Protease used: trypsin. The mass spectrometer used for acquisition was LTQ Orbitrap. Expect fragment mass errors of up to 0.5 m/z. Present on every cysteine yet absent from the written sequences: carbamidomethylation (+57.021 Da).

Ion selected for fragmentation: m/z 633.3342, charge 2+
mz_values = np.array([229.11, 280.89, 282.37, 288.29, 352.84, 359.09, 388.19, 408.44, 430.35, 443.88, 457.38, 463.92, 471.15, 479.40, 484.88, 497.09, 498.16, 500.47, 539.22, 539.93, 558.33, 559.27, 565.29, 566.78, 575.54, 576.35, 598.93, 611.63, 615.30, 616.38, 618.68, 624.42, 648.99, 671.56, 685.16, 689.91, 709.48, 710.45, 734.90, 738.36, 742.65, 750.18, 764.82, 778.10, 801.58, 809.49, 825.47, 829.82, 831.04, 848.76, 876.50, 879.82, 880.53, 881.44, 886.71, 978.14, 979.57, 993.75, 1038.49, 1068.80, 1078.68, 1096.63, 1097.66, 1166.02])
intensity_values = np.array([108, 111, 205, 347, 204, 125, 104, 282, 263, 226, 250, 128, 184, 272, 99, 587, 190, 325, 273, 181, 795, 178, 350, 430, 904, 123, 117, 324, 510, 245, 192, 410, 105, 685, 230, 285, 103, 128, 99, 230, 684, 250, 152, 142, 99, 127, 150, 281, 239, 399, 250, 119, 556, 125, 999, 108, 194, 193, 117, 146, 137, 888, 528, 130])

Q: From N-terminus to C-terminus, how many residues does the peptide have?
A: Its length is 12 residues.

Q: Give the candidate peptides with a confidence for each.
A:
1. VS(ph)IGSALQAAIR | 99%

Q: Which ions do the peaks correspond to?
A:
* 886.71 = y9
* 558.33 = y5
* 671.56 = y6
* 742.65 = y7
* 880.53 = b10-H3PO4
* 624.42 = prec-H2O²⁺
* 288.29 = y2
* 500.47 = y10²⁺
* 829.82 = y8
* 430.35 = y4
* 443.88 = y9²⁺
* 282.37 = b3-H3PO4
* 993.75 = b11-H3PO4
* 559.27 = y5 iso1
* 1068.80 = y11-H3PO4
* 809.49 = b9-H3PO4
* 881.44 = b10-H3PO4 iso1

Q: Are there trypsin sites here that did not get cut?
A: No missed cleavages.